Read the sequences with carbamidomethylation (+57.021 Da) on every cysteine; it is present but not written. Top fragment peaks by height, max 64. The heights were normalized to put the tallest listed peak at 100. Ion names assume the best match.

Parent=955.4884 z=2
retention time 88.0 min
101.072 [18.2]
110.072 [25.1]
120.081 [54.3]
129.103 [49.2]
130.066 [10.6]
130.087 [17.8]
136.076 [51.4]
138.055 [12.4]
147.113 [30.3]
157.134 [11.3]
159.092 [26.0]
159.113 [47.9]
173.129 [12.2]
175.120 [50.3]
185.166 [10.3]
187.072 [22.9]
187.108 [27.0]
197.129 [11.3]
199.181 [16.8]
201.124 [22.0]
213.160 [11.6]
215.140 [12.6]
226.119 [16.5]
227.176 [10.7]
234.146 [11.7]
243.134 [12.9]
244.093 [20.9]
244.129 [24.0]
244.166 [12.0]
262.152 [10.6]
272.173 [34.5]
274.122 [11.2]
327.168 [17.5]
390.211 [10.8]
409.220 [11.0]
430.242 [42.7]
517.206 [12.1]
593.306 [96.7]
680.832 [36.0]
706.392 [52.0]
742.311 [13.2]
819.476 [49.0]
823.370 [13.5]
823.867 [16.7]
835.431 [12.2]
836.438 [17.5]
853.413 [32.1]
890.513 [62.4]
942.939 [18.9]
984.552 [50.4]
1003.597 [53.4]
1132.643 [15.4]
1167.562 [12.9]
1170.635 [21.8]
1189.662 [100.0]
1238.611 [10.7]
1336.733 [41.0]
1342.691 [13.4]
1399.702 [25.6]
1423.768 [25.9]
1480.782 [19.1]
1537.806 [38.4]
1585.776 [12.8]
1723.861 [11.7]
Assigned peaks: 175.120 -> y1+ +R, 272.173 -> y2+ +P, 430.242 -> y4+ +GT, 593.306 -> y5+ +Y, 706.392 -> y6+ +I, 819.476 -> y7+ +L, 890.513 -> y8+ +A, 1003.597 -> y9+ +L, 1132.643 -> y10+ +E, 1189.662 -> y11+ +G, 1336.733 -> y12+ +F, 1423.768 -> y13+ +S, 1480.782 -> y14+ +G, 1537.806 -> y15+ +G, 1723.861 -> y17+ +GE, 187.108 -> b2+ +SV, 244.129 -> b3+ +G, 226.119 -> b3-H2O+, 159.113 -> a2+, 187.072 -> internal GE, 199.181 -> internal LI-CO, 215.140 -> internal EL-CO, 227.176 -> internal LI, 243.134 -> internal EL, 244.093 -> internal GEG, 120.081 -> imm(F), 136.076 -> imm(Y)
First choice: SVGEGGSFGELALIYGTPR
Estimated probability: 99%
Modified residues: none | Elemental formula: C85H132N22O28 | Share of listed intensity explained: 60% | Bond coverage: 16 of 18 | Source protein: cAMP-dependent protein kinase type I-alpha regulatory subunit (PRKAR1A, P10644) | Location: 193-211 | Taxon: Homo sapiens | Measured neutral mass: 1908.962 Da | Order not fixed by the main ion series: S1-V2, G16-T17

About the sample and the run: Derived from Homo sapiens. The sample: material: bladder tissue; method: LC-MS/MS, Q Exactive HF. Ions fragmented via HCD.